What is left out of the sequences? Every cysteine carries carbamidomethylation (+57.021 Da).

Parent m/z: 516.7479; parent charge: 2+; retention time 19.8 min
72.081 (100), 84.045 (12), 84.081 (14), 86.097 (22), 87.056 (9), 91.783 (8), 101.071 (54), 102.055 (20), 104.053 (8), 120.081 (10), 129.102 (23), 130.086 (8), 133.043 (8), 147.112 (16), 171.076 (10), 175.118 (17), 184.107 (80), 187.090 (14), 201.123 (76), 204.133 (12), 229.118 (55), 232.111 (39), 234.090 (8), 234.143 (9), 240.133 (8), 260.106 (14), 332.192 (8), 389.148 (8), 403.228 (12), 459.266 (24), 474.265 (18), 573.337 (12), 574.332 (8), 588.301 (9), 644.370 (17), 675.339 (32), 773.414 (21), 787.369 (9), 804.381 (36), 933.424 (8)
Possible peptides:
#1 VEESEGNLR [strong, 90%]
Mods: none
Precursor mass error: -6.9 ppm
Intensity explained: 47%
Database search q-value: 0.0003
Protein: Rootletin (Crocc, Q8CJ40)
Protein positions: 1710-1718
Organism: Mus musculus
Order not fixed by the main ion series: S4-E5, G6-L8
Peak identities:
ion	m/z
imm. V	72.08
imm. E-H2O	84.05
imm. L/I	86.10
imm. N	87.06
imm. E	102.06
y1	175.12
a2	201.12
b2	229.12
y4	459.27
y6	675.34
y7	804.38
y8	933.42

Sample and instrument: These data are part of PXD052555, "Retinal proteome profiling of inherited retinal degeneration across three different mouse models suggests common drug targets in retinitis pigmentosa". The sample under study is from Mus musculus. Experimental condition: material: retina; genotype: wild type; health: healthy; time: postnatal day 38; setting: dark rearing to postnatal day 28, then cyclic light rearing for 9 days; sex: female. Peptides were generated by digestion with trypsin. Acquisition details: instrument Q Exactive, fragmentation HCD.